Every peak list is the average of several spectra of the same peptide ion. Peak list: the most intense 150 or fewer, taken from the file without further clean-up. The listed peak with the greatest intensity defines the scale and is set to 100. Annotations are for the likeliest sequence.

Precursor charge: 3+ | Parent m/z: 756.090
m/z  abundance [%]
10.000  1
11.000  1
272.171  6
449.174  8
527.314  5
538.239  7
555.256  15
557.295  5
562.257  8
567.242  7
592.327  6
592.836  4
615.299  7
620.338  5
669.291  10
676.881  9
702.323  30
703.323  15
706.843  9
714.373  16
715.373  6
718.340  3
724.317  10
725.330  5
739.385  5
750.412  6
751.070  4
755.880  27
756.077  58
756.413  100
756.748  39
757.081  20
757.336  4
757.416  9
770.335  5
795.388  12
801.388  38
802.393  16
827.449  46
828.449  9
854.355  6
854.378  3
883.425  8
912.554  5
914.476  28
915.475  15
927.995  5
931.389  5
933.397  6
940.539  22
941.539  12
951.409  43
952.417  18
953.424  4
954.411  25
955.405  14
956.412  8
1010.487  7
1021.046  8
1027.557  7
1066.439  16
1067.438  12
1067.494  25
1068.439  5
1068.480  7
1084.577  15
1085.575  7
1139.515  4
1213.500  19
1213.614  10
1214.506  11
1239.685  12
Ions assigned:
p+++ iso1: 756.413
p+++: 756.077
b8: 827.449
p+++ iso2: 756.748
y6: 801.388
y5: 702.323
y7: 914.476
b9: 940.539
p+++ iso3: 757.081
b7: 714.373
y6 iso1: 802.393
y7 iso1: 915.475
y9: 1084.577
y4: 555.256
y5 iso1: 703.323
b12: 1239.685
b9 iso1: 941.539
y10: 1213.614
b8 iso1: 828.449
b13++: 676.881
y8: 1027.557
b6: 615.299
y9 iso1: 1085.575
y4-NH3: 538.239
b7 iso1: 715.373
p-NH3+++: 750.412
b10++: 527.314
b12++: 620.338
Candidate: KVNASDVIILEGILVFHDQR (prob. 0.99)
Modified residues: none; Chemical formula: C102H168N28O30; Calculated mass: 2265.2481 Da; Matched intensity: 58%; Order taken from the database: K1-D6, H17-R20

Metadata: Taxon: Zea mays. The technique used to fragment the peptides was CID.